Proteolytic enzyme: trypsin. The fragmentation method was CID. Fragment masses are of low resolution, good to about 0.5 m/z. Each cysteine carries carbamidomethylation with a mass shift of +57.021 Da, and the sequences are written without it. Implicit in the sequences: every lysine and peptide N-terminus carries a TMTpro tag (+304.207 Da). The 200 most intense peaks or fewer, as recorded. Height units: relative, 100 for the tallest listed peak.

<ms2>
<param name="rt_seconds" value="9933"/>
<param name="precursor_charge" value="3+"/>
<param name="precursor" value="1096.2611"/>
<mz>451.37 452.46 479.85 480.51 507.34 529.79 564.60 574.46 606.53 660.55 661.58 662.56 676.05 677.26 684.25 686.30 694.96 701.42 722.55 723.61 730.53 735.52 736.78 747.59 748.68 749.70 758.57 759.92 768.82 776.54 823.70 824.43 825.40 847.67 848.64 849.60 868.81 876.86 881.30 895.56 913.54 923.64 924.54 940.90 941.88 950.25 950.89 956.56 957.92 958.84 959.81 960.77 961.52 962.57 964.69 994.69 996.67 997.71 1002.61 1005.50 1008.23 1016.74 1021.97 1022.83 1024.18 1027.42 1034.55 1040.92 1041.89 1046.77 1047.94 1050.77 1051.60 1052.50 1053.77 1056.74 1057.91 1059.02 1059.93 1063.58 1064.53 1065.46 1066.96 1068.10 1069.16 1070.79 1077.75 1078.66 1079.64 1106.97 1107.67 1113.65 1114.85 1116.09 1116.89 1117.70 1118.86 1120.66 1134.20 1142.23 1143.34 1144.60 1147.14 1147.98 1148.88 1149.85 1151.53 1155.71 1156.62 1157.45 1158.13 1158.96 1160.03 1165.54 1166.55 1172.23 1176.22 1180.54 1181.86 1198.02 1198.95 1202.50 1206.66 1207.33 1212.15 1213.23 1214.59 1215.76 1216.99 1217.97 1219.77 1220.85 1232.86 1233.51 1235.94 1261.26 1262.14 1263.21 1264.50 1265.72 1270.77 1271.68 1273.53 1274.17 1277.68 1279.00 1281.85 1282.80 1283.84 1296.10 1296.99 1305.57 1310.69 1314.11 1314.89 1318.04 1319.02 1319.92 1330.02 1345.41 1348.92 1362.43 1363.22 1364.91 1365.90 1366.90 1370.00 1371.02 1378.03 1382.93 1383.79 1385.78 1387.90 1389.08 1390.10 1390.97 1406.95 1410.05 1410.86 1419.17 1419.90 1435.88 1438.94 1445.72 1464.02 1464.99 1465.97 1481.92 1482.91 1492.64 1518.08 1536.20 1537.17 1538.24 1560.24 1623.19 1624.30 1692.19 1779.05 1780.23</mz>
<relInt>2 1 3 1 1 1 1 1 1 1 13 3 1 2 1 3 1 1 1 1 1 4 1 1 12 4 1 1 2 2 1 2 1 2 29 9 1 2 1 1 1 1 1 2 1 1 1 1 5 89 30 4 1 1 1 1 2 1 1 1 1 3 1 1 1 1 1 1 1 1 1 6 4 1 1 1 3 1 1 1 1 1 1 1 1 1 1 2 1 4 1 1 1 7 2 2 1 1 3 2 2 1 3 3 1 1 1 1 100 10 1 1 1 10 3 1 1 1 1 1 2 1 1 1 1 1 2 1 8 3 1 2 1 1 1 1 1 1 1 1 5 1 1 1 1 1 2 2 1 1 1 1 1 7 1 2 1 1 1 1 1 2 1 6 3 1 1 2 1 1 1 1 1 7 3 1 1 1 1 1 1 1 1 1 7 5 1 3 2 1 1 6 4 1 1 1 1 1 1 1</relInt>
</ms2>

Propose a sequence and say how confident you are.
* SDVEIPATVTAFSFEDDTVPLSPLK 0.99

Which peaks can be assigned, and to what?
451.37 is y(1), 452.46 is y(1) isotope, 661.58 is y(3), 662.56 is y(3) isotope, 735.52 is b(4), 748.68 is y(4), 749.70 is y(4) isotope, 768.82 is b(12) 2+, 848.64 is b(5), 849.60 is b(5) isotope, 940.90 is y(6)-H2O, 941.88 is y(6)-H2O isotope, 958.84 is y(6), 959.81 is y(6) isotope, 1016.74 is b(7), 1057.91 is y(7), 1059.02 is y(7) isotope, 1106.97 is b(18)-H2O 2+, 1165.54 is b(19) 2+, 1198.95 is b(9)-H2O, 1216.99 is b(9), 1217.97 is b(9) isotope, 1314.11 is b(22) 2+, 1318.04 is b(10), 1319.02 is b(10) isotope, 1536.20 is b(12), 1537.17 is b(12) isotope

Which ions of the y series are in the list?
y1, y3, y4, y6 and y7.

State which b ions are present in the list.
b4, b5, b7, b9, b10, b12, b19 and b22.

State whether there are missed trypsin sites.
Zero.

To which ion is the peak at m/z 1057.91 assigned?
The peak at m/z 1057.91 is assigned to y(7), which represents the last 7 residues (VPLSPLK), charge 1+.